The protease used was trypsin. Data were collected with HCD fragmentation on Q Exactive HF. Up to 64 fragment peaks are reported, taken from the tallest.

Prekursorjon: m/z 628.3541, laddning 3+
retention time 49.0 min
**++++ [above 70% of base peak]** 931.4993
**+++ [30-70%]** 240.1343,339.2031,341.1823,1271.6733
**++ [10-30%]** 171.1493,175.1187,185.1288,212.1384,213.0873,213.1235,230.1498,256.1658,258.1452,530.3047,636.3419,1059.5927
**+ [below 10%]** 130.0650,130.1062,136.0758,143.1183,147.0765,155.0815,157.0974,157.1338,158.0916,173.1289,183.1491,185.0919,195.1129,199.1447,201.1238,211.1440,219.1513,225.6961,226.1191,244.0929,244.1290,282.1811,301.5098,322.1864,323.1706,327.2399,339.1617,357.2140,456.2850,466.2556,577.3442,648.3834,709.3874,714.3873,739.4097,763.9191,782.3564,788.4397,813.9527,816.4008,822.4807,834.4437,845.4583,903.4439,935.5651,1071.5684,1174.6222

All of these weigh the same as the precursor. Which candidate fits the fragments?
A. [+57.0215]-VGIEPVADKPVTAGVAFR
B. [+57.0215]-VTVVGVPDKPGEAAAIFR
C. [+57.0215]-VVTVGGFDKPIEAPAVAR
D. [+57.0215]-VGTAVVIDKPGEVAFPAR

[+57.0215]-VTVVGVPDKPGEAAAIFR, option B.

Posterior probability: 85%
Peak labels:
155.0815 → internal PG
157.0974 → b(1)
157.1338 → internal AI-CO
158.0916 → y(1)-NH3
171.1493 → internal VV-CO
173.1289 → internal TV-CO
175.1187 → y(1)
185.0919 → internal PD-CO
185.1288 → internal AI
199.1447 → internal VV
201.1238 → internal TV
213.0873 → internal PD
230.1498 → a(2)
240.1343 → b(2)-H2O
244.1290 → internal DK
256.1658 → internal VVG
258.1452 → b(2)
322.1864 → y(2)
339.2031 → b(3)-H2O
341.1823 → internal PDK
357.2140 → b(3)
456.2850 → b(4)
466.2556 → y(9) 2+
530.3047 → y(10) 2+
577.3442 → y(5)
636.3419 → y(12) 2+
648.3834 → y(6)
714.3873 → y(14) 2+
763.9191 → y(15) 2+
834.4437 → y(8)
931.4993 → y(9)
1059.5927 → y(10)
1174.6222 → y(11)
1271.6733 → y(12)